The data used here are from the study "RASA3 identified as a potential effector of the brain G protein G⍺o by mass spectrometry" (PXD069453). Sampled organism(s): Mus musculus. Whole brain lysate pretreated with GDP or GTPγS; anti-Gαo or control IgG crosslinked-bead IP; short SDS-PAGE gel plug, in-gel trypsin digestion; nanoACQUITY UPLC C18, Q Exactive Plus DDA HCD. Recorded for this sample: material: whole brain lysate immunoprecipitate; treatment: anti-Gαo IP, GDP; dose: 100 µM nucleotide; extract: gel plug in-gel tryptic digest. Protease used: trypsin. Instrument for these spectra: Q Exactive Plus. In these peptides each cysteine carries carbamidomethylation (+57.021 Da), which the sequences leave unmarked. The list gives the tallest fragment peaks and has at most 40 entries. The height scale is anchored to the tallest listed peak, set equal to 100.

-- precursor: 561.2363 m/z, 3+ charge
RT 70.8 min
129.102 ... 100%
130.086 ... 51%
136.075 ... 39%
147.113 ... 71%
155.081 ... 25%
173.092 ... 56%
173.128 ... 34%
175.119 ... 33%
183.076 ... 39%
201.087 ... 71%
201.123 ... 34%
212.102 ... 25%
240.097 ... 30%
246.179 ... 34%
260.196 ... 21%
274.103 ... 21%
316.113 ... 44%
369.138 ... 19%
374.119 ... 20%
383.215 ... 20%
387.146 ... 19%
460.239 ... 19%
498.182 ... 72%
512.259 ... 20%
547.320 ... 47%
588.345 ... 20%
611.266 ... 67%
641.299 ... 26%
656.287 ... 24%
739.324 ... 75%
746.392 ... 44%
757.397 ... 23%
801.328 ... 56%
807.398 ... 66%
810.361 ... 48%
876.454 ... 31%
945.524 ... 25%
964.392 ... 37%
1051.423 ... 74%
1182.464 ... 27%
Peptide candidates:
- (+42.01)-ASADLMSYCEEHAR (more likely than not)
Precursor neutral mass: 1680.687 Da
Peak labels: 1051.423 is y8 | 201.087 is b2 | 173.092 is a2 | 801.328 is y6 | 136.075 is Imm-Y | 183.076 is b2-H2O | 964.392 is y7 | 175.119 is y1 | 1182.464 is y9 | 641.299 is y5 | 274.103 is int SAD | 512.259 is y4 | 383.215 is y3 | 387.146 is b4 | 369.138 is b4-H2O